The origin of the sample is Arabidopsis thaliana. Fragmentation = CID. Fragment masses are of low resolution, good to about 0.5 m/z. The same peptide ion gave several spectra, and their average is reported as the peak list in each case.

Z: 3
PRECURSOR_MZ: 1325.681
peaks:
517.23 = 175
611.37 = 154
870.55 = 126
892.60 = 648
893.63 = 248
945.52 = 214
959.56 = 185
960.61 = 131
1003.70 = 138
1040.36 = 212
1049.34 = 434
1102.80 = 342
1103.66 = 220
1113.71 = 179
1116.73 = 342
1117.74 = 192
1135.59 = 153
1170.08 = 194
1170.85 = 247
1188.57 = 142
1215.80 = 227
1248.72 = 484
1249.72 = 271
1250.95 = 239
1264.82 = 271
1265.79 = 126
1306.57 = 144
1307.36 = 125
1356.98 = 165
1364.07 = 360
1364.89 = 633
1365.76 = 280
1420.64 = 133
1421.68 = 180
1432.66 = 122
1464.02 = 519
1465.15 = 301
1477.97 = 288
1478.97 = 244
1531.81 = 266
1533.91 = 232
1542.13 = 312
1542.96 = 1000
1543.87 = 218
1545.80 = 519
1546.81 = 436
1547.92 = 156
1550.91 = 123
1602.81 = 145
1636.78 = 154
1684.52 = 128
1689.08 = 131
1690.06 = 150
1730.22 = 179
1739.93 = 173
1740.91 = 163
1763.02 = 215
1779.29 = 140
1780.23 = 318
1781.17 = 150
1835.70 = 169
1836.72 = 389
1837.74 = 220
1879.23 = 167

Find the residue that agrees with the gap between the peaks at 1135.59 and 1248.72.
The spacing of 113.13 matches leucine or isoleucine (L/I), whose residue mass is 113.08.

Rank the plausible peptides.
[+304.2054]-IVAC[+57.0215]EGDTNPALGHPIEFIC[+57.0215]LDLNEPAIC[+57.0215]K[+304.2054]
Posterior probability: 99%
Also possible: none in contention

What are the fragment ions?
892.60 = y(5) | 1545.80 = b(12) | 1464.02 = y(23) 2+ | 1248.72 = y(8) | 1546.81 = b(12) isotope | 1049.34 = b(7) | 1836.72 = b(15) | 1364.07 = b(22) 2+ | 1542.13 = b(25) 2+ | 1477.97 = b(24) 2+ | 1264.82 = b(9) | 1249.72 = y(8) isotope | 893.63 = y(5) isotope | 1215.80 = y(18) 2+ | 1837.74 = b(15) isotope | 1763.02 = b(29) 2+ | 1040.36 = b(17) 2+ | 1170.08 = b(19) 2+ | 1730.22 = y(28) 2+ | 1113.71 = b(18) 2+ | 517.23 = b(2) | 1739.93 = b(14) | 1740.91 = b(14) isotope | 611.37 = y(2) | 1636.78 = y(11) | 1135.59 = y(7) | 1602.81 = b(13) | 1306.57 = b(21) 2+ | 1779.29 = y(29) 2+ | 1420.64 = b(23) 2+ | 870.55 = b(14) 2+ | 1265.79 = b(9) isotope | 1432.66 = b(11)

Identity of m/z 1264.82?
Peak m/z 1264.82 -> b(9): the first 9 residues (IVACEGDTN), charge 1+.

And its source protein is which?
NADH dehydrogenase [ubiquinone] iron-sulfur protein 6, mitochondrial (At3g03070, Q9M9M6), residues 69 to 98.